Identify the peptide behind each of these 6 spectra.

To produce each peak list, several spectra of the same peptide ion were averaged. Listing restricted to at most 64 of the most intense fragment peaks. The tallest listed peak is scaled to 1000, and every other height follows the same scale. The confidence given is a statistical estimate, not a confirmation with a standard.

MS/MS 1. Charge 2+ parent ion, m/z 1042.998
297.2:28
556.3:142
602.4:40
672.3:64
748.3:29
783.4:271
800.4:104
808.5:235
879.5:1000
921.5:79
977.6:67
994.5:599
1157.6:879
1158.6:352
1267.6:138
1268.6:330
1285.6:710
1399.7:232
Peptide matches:
1. QDIESNLQYDAGDKGIYR | 0.90
Fragment annotation: 556.3 is b5-17, 783.4 is b7-17, 800.4 is b7, 808.5 is y7, 879.5 is y8, 921.5 is y16^2, 977.6 is y9-17, 994.5 is y9, 1157.6 is y10, 1158.6 is y10 isotope, 1267.6 is y11-18, 1268.6 is y11-17, 1285.6 is y11

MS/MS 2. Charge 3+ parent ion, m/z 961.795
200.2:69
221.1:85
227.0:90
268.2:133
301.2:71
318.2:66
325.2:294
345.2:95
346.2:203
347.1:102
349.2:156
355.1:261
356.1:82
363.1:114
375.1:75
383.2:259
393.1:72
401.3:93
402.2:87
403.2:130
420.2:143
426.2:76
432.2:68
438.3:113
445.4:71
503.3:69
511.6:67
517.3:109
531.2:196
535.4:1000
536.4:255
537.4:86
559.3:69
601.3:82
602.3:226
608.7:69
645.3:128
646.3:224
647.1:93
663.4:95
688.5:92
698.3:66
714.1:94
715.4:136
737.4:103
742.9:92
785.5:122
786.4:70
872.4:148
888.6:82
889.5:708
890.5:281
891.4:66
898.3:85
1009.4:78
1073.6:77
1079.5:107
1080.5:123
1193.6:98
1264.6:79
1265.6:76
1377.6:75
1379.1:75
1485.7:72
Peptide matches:
1. Q[-17.0265]AYGQALAM[+15.9949]YHGQTYQIAPEQPL[+6.0201]GDK | 0.99
Fragment annotation: 268.2 is y5^2, 301.2 is y3-18, 318.2 is a3, 346.2 is b3, 375.1 is a4, 403.2 is b4, 420.2 is y4-18, 438.3 is y4, 445.4 is y8^2, 503.3 is a5, 517.3 is y5-18, 531.2 is b5, 535.4 is y5, 536.4 is y5 isotope, 601.3 is y11^2, 602.3 is b6, 663.4 is y6, 698.3 is b7-17, 715.4 is b7, 785.5 is y21^3, 786.4 is b8, 872.4 is y8-17, 889.5 is y8, 890.5 is y8 isotope, 1073.6 is y10, 1079.5 is b10-17

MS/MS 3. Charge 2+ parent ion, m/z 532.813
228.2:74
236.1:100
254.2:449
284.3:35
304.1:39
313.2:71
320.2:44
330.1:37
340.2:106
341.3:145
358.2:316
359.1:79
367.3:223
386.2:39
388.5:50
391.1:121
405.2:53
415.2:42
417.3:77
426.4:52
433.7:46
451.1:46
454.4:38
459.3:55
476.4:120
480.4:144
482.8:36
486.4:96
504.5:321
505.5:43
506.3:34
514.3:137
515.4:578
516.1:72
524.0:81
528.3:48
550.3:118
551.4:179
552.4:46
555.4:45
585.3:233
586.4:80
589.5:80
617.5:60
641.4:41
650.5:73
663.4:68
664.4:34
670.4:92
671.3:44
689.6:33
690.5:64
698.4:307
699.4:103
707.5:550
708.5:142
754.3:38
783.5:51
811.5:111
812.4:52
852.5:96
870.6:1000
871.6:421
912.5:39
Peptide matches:
1. GHYGVALL[+6.0201]TK | 0.99
Fragment annotation: 330.1 is a3, 340.2 is b3-18, 358.2 is b3, 359.1 is b3 isotope, 367.3 is y3, 415.2 is b4, 480.4 is y4, 504.5 is y9^2, 514.3 is b5, 524.0 is p-18^2, 551.4 is y5, 552.4 is y5 isotope, 585.3 is b6, 586.4 is b6 isotope, 650.5 is y6, 670.4 is a7, 690.5 is y7-17, 698.4 is b7, 699.4 is b7 isotope, 707.5 is y7, 708.5 is y7 isotope, 852.5 is y8-18, 870.6 is y8, 871.6 is y8 isotope

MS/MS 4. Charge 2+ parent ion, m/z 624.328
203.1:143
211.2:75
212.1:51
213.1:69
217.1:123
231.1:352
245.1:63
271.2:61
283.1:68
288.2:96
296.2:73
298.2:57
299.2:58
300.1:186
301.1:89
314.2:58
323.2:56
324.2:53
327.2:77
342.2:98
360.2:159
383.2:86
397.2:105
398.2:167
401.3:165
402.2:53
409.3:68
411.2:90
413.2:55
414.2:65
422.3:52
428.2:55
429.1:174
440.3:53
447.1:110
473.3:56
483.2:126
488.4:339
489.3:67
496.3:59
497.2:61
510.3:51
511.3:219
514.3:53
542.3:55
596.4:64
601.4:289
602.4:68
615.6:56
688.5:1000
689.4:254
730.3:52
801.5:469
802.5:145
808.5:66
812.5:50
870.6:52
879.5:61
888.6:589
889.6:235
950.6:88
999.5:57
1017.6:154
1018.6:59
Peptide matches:
1. DN[+0.9840]ESLSLSILR | 0.99
Fragment annotation: 203.1 is a2, 213.1 is b2-18, 231.1 is b2, 271.2 is y2-17, 288.2 is y2, 342.2 is b3-18, 360.2 is b3, 401.3 is y3 or y7^2, 429.1 is b4-18, 447.1 is b4, 488.4 is y4, 489.3 is y4 isotope, 542.3 is b5-18, 601.4 is y5, 602.4 is y5 isotope, 688.5 is y6, 689.4 is y6 isotope, 801.5 is y7, 802.5 is y7 isotope, 870.6 is y8-18, 888.6 is y8, 889.6 is y8 isotope, 999.5 is y9-18, 1017.6 is y9, 1018.6 is y9 isotope

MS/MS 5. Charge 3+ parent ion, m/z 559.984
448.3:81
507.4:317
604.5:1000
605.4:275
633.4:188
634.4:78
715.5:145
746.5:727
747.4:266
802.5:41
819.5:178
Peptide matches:
1. GGAPAHAALLSQPPGSL[+6.0201]K | 0.90
Fragment annotation: 507.4 is y5, 604.5 is y6, 605.4 is y6 isotope, 633.4 is b8, 634.4 is b8 isotope, 715.5 is y7-17, 746.5 is b9, 747.4 is b9 isotope, 819.5 is y8

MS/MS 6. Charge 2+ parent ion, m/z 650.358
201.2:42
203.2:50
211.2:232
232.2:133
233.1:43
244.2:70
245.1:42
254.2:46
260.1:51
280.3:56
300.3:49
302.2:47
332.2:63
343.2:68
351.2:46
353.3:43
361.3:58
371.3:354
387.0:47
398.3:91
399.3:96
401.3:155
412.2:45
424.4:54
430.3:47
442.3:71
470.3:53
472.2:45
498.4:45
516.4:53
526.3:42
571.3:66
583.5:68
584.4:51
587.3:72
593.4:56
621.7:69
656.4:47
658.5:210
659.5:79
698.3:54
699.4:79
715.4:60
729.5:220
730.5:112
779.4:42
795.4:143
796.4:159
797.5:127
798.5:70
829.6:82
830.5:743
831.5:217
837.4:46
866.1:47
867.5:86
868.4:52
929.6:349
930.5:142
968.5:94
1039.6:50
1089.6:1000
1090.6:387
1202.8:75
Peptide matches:
1. PIC[+57.0215]VTAAADILR | 0.99
Fragment annotation: 211.2 is b2, 343.2 is a3, 353.3 is b3-18, 371.3 is b3, 401.3 is y3, 442.3 is a4, 470.3 is b4, 498.4 is y4-18, 516.4 is y4, 571.3 is b5, 587.3 is y5, 658.5 is y6, 659.5 is y6 isotope, 729.5 is y7, 730.5 is y7 isotope, 830.5 is y8, 831.5 is y8 isotope, 929.6 is y9, 930.5 is y9 isotope, 1089.6 is y10, 1090.6 is y10 isotope, 1202.8 is y11

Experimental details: The sample was obtained from Escherichia coli. Frag. method: HCD. The fragment scans are low resolution (about ±0.5 m/z).